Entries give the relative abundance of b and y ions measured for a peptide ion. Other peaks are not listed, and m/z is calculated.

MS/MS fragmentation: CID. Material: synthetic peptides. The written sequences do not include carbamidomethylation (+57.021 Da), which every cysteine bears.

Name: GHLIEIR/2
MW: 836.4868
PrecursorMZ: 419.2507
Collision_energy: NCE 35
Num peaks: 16
175.12 5 y1
195.09 62 b2
211.13 1 b4++
265.67 1 y4++
275.65 1 b5++
288.20 65 y2
308.17 51 b3
322.21 1 y5++
332.19 1 b6++
390.74 8 y6++
421.26 1 b4
530.33 62 y4
550.30 35 b5
643.41 100 y5
663.38 3 b6
780.47 1 y6

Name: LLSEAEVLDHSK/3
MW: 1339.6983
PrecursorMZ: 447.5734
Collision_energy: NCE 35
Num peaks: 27
147.11 1 y1
186.11 1 y3++
227.18 9 b2
234.14 1 y2
243.62 1 y4++
300.16 1 y5++
314.21 1 b3
349.70 2 y6++
371.20 1 y3
414.22 1 y7++
443.25 1 b4
486.23 2 y4
514.26 1 y9++
514.29 1 b5
554.29 1 b10++
557.77 100 y10++
597.80 1 b11++
599.31 2 y5
614.31 11 y11++
643.33 1 b6
698.38 1 y6
742.40 1 b7
827.43 1 y7
855.48 1 b8
898.46 1 y8
970.51 1 b9
1027.51 1 y9

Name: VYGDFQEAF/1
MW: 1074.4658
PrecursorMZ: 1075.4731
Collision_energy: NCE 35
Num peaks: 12
320.16 1 b3
366.17 1 y3
435.19 3 b4
494.22 5 y4
582.26 4 b5
641.29 4 y5
710.31 21 b6
756.32 1 y6
813.34 7 y7
839.36 45 b7
910.39 100 b8
976.40 3 y8

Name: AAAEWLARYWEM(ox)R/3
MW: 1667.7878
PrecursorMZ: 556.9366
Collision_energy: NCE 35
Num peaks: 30
175.12 1 y1
214.12 2 b3
226.10 1 y3++
319.14 1 y4++
322.15 2 y2
343.16 3 b4
400.67 1 y5++
435.24 14 b8++
451.20 8 y3
478.72 9 y6++
514.24 18 y7++
516.77 5 b9++
529.24 7 b5
570.78 18 y8++
609.81 5 b10++
637.28 6 y4
642.32 4 b6
663.82 35 y9++
674.33 2 b11++
713.36 3 b7
728.35 54 y10++
747.85 1 b12++
763.86 100 y11++
799.38 7 y12++
800.34 13 y5
869.46 3 b8
956.44 1 y6
1027.48 1 y7
1032.53 2 b9
1218.61 1 b10

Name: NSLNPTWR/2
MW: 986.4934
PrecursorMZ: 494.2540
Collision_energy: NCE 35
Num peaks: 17
175.12 2 y1
202.08 15 b2
280.15 2 y4++
315.17 37 b3
337.17 3 y5++
361.20 3 y2
393.72 5 y6++
429.21 47 b4
437.23 7 y7++
462.25 5 y3
526.26 1 b5
559.30 100 y4
627.31 2 b6
673.34 93 y5
786.43 47 y6
813.39 3 b7
873.46 1 y7

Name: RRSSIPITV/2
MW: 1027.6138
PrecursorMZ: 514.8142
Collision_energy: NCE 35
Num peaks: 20
219.13 45 y2
244.14 9 b4++
300.68 11 b5++
313.21 17 b2
332.22 3 y3
349.21 79 b6++
400.24 3 b3
405.75 100 b7++
429.27 49 y4
436.76 1 y8++
456.27 69 b8++
487.27 4 b4
542.35 10 y5
600.36 39 b5
629.39 1 y6
697.41 3 b6
716.42 1 y7
810.49 20 b7
872.52 4 y8
911.54 1 b8

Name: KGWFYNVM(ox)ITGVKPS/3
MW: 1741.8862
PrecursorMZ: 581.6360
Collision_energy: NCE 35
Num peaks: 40
166.10 1 y3++
186.12 1 b2
203.10 24 y2
244.15 3 y5++
260.14 2 b4++
294.67 9 y6++
331.20 21 y3
351.21 10 y7++
372.20 5 b3
398.69 5 b6++
424.73 17 y8++
430.27 40 y4
448.23 14 b7++
474.27 12 y9++
487.29 69 y5
519.27 14 b4
521.74 91 b8++
531.29 11 y10++
588.34 30 y6
612.82 3 y11++
628.81 100 b10++
657.32 14 b11++
682.33 19 b5
686.35 5 y12++
701.42 39 y7
706.86 57 b12++
770.90 39 b13++
779.39 10 y13++
796.38 11 b6
807.90 8 y14++
819.43 17 b14++
848.45 9 y8
895.45 19 b7
947.52 1 y9
1042.48 15 b8
1061.57 1 y10
1155.57 4 b9
1256.61 1 b10
1313.63 1 b11
1412.70 4 b12

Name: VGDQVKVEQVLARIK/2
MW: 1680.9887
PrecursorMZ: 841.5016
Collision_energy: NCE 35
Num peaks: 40
260.20 1 y2
272.12 5 b3
400.18 19 b4
414.28 1 y7++
416.30 13 y3
428.23 1 b8++
478.80 1 y8++
487.34 22 y4
492.26 1 b9++
499.25 18 b5
528.33 3 y9++
541.80 3 b10++
592.38 13 y10++
598.34 2 b11++
600.42 30 y5
627.35 12 b6
633.86 5 b12++
641.91 14 y11++
699.49 26 y6
705.94 54 y12++
711.91 97 b13++
726.41 29 b7
763.46 23 y13++
768.45 88 b14++
791.97 20 y14++
827.55 35 y7
855.46 12 b8
956.59 86 y8
983.52 9 b9
1055.66 100 y9
1082.58 15 b10
1183.75 79 y10
1195.67 16 b11
1266.71 11 b12
1282.82 13 y11
1410.88 1 y12
1422.81 3 b13
1525.91 1 y13
1535.89 3 b14
1582.93 1 y14

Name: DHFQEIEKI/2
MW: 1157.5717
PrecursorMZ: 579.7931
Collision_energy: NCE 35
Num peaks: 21
251.67 1 y4++
253.09 47 b2
260.20 19 y2
316.19 1 y5++
380.22 1 y6++
385.68 1 b6++
389.24 12 y3
400.16 23 b3
450.20 1 b7++
502.32 13 y4
514.25 17 b8++
522.28 43 y8++
528.22 11 b4
631.37 10 y5
657.26 23 b5
759.42 22 y6
770.35 40 b6
899.39 100 b7
906.49 68 y7
1027.48 12 b8
1043.55 1 y8

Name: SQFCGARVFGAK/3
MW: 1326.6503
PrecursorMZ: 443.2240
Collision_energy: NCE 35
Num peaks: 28
147.11 1 y1
211.62 1 y4++
216.10 8 b2
218.15 1 y2
261.16 1 y5++
275.17 1 y3
339.21 1 y6++
363.17 1 b3
374.73 1 y7++
403.24 2 y8++
404.18 1 b7++
422.24 10 y4
453.72 1 b8++
483.25 6 y9++
521.31 1 y5
523.20 1 b4
555.76 1 b10++
556.79 100 y10++
580.22 1 b5
591.28 1 b11++
651.26 1 b6
677.41 1 y6
748.45 1 y7
805.47 1 y8
807.36 1 b7
906.43 1 b8
1053.49 1 b9
1110.51 1 b10

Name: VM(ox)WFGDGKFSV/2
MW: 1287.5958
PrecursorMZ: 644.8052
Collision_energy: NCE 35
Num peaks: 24
205.12 7 y2
247.11 27 b2
269.16 1 y5++
352.19 7 y3
433.19 24 b3
469.22 1 b8++
480.28 5 y4
521.75 4 y9++
537.30 19 y5
542.75 9 b9++
580.26 24 b4
586.27 45 b10++
595.27 16 y10++
637.28 4 b5
652.33 4 y6
709.35 54 y7
752.31 14 b6
809.33 3 b7
856.42 36 y8
937.42 17 b8
1042.50 100 y9
1084.49 23 b9
1171.52 4 b10
1189.53 2 y10

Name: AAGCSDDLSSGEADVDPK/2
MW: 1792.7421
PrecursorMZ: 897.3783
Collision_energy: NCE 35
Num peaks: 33
359.19 19 y3
360.13 8 b4
447.17 1 b5
458.26 12 y4
459.21 3 y9++
559.27 1 y11++
562.19 5 b6
573.29 17 y5
644.33 24 y6
674.30 5 y13++
677.22 10 b7
773.37 13 y7
790.30 30 b8
797.83 5 y15++
826.34 27 y16++
830.39 35 y8
861.86 12 y17++
877.34 17 b9
917.42 42 y9
964.37 5 b10
1004.45 88 y10
1021.39 3 b11
1117.54 21 y11
1150.43 15 b12
1221.47 12 b13
1232.56 15 y12
1336.50 15 b14
1347.59 11 y13
1434.62 14 y14
1435.56 39 b15
1550.59 100 b16
1647.64 1 b17
1651.68 1 y16

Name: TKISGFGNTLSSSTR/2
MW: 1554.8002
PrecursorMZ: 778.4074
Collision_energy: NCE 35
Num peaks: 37
230.15 8 b2
276.17 1 y2
343.23 21 b3
346.19 1 b7++
363.20 3 y3
376.20 1 y7++
403.21 1 b8++
430.27 9 b4
433.22 1 y8++
450.23 8 y4
487.29 5 b5
510.28 1 b10++
537.26 26 y5
553.80 1 b11++
563.78 1 y11++
597.31 1 b12++
607.29 2 y12++
634.36 20 b6
650.35 14 y6
663.84 9 y13++
691.35 6 b14++
691.38 6 b7
727.88 14 y14++
751.39 16 y7
805.42 5 b8
865.44 13 y8
906.47 4 b9
922.46 61 y9
1019.55 8 b10
1069.53 24 y10
1106.58 4 b11
1126.55 44 y11
1193.62 2 b12
1213.58 100 y12
1280.65 2 b13
1326.66 55 y13
1381.70 3 b14